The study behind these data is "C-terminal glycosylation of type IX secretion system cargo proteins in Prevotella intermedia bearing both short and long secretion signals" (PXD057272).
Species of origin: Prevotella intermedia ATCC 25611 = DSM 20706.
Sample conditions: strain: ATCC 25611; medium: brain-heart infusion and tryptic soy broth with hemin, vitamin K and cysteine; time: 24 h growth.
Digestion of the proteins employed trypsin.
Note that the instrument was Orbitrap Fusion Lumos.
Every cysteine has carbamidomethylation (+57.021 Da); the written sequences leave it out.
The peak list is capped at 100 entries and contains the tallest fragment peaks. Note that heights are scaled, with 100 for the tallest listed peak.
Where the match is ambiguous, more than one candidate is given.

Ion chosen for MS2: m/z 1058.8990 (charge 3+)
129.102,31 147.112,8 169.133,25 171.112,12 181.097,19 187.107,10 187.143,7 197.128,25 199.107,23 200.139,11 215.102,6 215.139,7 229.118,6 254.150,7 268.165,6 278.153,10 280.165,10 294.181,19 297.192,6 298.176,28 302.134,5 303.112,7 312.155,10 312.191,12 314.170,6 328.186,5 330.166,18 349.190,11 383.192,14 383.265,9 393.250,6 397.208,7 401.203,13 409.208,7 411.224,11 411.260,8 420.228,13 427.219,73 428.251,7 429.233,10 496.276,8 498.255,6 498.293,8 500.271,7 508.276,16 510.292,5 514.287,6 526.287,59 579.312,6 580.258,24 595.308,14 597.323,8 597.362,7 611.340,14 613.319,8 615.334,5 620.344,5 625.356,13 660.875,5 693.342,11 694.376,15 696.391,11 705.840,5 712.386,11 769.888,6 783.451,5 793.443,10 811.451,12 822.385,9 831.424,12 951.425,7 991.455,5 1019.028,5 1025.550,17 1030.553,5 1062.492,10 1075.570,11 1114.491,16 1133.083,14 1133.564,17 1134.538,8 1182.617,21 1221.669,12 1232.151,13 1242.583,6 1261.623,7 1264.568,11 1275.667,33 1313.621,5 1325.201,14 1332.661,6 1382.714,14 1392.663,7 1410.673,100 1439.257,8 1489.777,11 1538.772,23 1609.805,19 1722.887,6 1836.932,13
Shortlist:
1. VPTLDVSVVDLTVNLAKPAKYEEICAAMK (confident)
Monoisotopic mass: 3173.6716 Da; Bonds covered: 26 of 28; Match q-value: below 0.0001; Protein match: Glyceraldehyde-3-phosphate dehydrogenase (gap, A0A0S3UIF6); Protein positions: 238-266; Organism: Prevotella intermedia; Order taken from the database: V1-P2, T12-V13
Ions assigned: 129.10 [y1-H2O], 147.11 [y1], 169.13 [a2], 171.11 [int. PT-CO], 181.10 [int. PT-H2O], 187.11 [int. VS], 187.14 [int. TL-CO], 197.13 [b2], 199.11 [int. PT], 200.14 [int. AK], 215.10 [int. DV], 215.14 [int. TL], 229.12 [int. LD], 278.15 [y2], 280.17 [b3-H2O], 294.18 [int. PTL-H2O], 297.19 [int. AKP], 298.18 [b3], 302.13 [int. DVS], 303.11 [int. CAA], 312.16 [int. TLD-H2O], 312.19 [int. PTL], 314.17 [int. VVD], 328.19 [int. LDV], 330.17 [int. TLD], 349.19 [y3], 383.27 [a4], 393.25 [b4-H2O], 401.20 [int. DVSV], 411.26 [b4], 420.23 [y4], 427.22 [int. PTLD], 428.25 [int. LTVN], 429.23 [int. TLDV], 498.29 [a5], 508.28 [b5-H2O], 526.29 [b5], 580.26 [y5], 597.36 [a6], 613.32 [int. PTLDVS], 625.36 [b6], 693.34 [y6], 694.38 [b7-H2O], 705.84 [y12++], 712.39 [b7], 769.89 [y13++], 793.44 [b8-H2O], 811.45 [b8], 822.39 [y7], 951.43 [y8], 1019.03 [y18++], 1025.55 [b10], 1075.57 [y19++], 1114.49 [y9], 1133.08 [y20++], 1182.62 [y21++], 1221.67 [b12-H2O], 1232.15 [y22++], 1242.58 [y10], 1275.67 [y23++], 1313.62 [y11], 1325.20 [y24++], 1382.71 [y25++], 1392.66 [y12-H2O], 1410.67 [y12], 1439.26 [y26++], 1489.78 [y27++], 1538.77 [y13], 1609.81 [y14], 1722.89 [y15], 1836.93 [y16]